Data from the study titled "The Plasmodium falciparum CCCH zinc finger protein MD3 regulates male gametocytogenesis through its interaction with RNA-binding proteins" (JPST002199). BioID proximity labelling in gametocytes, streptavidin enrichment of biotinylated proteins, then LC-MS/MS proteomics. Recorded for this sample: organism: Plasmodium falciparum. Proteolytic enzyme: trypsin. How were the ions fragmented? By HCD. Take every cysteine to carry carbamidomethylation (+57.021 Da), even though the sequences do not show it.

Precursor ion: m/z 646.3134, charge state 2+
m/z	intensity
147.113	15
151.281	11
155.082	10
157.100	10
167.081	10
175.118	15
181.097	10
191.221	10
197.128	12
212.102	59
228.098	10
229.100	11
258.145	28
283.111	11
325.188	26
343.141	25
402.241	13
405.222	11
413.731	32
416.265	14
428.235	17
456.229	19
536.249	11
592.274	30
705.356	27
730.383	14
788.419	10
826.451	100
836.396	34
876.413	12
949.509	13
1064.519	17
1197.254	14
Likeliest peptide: MPNIMIGMEQK (very strong, 99%)
Modified residues: none | Molecular formula: C54H94N14O16S3 | Monoisotopic mass: 1290.6134 Da | Error: -0.9 ppm | Explained intensity: 33% | Bond coverage: 6 of 10 | Observed mass: 1290.612 Da | Order not fixed by the main ion series: M1-P2, G7-Q10
Peak identities: y1 at 147.113; y5 at 592.274; y6 at 705.356; y7 at 836.396; b2 at 229.100; b3 at 343.141; b4 at 456.229; y2-NH3 at 258.145; PNI internal at 325.188